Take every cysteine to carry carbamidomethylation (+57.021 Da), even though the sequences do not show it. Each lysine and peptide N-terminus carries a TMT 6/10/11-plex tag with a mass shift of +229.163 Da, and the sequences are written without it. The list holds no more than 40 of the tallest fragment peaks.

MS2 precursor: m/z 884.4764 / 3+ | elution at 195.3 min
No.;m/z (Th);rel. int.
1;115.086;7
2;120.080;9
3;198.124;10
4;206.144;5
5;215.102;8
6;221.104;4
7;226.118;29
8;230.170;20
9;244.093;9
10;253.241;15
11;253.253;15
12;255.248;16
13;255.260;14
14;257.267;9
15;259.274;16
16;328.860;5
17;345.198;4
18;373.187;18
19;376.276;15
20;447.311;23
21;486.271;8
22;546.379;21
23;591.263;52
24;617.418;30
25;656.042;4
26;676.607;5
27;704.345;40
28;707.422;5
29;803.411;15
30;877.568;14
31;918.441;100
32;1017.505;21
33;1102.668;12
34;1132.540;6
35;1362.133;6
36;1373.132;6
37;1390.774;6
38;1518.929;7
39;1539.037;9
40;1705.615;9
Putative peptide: DMDIVDVNEAFAPQFLAVAK - 0.99
Elemental formula: C115[13C]8H193N25[15N]2O35S
Precursor error: -0.3 ppm
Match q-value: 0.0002
Annotated peaks: 120.080 immonium F | 198.124 internal-PQ-CO | 215.102 internal-VD | 226.118 internal-PQ | 230.170 tag ion | 244.093 internal-NE | 345.198 b(1)+ | 373.187 internal-PQF | 376.276 y(1)+ | 447.311 y(2)+ | 486.271 internal-PQFL | 546.379 y(3)+ | 591.263 b(3)+ | 617.418 y(4)+ | 704.345 b(4)+ | 803.411 b(5)+ | 877.568 y(6)+ | 918.441 b(6)+ | 1017.505 b(7)+ | 1102.668 y(8)+

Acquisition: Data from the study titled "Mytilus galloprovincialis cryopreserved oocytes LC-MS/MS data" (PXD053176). Sampled organism(s): Mytilus galloprovincialis. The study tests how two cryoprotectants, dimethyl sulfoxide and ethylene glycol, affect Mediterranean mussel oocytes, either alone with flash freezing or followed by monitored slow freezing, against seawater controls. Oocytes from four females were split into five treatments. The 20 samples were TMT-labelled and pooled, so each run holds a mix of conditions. Sample details: material: oocytes; multiplexed conditions: seawater control, DMSO 1.5 M, ethylene glycol 1.5 M, each cryoprotectant with flash freezing or monitored slow freezing; fraction: 5. Peptides were produced with trypsin as the protease. Spectra were acquired on LTQ Orbitrap Elite.